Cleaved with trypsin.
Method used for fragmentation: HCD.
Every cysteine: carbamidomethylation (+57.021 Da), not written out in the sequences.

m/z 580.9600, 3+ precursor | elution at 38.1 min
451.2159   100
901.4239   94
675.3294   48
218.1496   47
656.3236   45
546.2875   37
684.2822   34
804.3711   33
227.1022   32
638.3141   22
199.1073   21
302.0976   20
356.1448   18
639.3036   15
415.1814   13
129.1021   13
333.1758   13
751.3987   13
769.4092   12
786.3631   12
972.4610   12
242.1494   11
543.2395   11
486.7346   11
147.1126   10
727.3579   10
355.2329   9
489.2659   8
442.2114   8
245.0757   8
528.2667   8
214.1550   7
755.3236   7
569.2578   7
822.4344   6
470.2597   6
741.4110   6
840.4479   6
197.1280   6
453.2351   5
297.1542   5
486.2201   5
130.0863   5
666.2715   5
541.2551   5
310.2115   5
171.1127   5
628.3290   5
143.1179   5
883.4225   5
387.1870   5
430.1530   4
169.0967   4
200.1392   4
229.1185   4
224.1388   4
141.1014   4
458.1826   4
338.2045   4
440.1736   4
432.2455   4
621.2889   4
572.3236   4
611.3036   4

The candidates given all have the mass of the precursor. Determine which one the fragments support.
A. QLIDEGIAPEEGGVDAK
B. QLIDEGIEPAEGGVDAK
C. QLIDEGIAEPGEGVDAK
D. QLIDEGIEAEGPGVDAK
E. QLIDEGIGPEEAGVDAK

The answer is A. How many b and y ions does each candidate match? 18 for A, 14 for B, 16 for C, 12 for D and 12 for E.

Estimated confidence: 0.99
Peak assignments: y1 = 147.1126; y2 = 218.1496; y3 = 333.1758; y4 = 432.2455; y5 = 489.2659; y6 = 546.2875; y7 = 675.3294; y8 = 804.3711; y9 = 901.4239; y9++ = 451.2159; y10 = 972.4610; y10++ = 486.7346; b2 = 242.1494; b3 = 355.2329; b4 = 470.2597; b6 = 656.3236; b7 = 769.4092; b8 = 840.4479; y1-H2O = 129.1021; y1-NH3 = 130.0863; y2-H2O = 200.1392; y8-H2O = 786.3631; y9-H2O++ = 442.2114; b2-H2O = 224.1388; b3-NH3 = 338.2045; b4-NH3 = 453.2351; b6-H2O = 638.3141; b6-NH3 = 639.3036; b7-H2O = 751.3987; b8-H2O = 822.4344; a2 = 214.1550; a6 = 628.3290; a7 = 741.4110; int(AP-CO) = 141.1014; int(GI-CO) = 143.1179; int(AP) = 169.0967; int(GI) = 171.1127; int(PE-CO) = 199.1073; int(PE) = 227.1022; int(ID) = 229.1185; int(DE) = 245.0757; int(DEG) = 302.0976; int(PEE) = 356.1448; int(IDEG) = 415.1814; int(PEEGGV) = 569.2578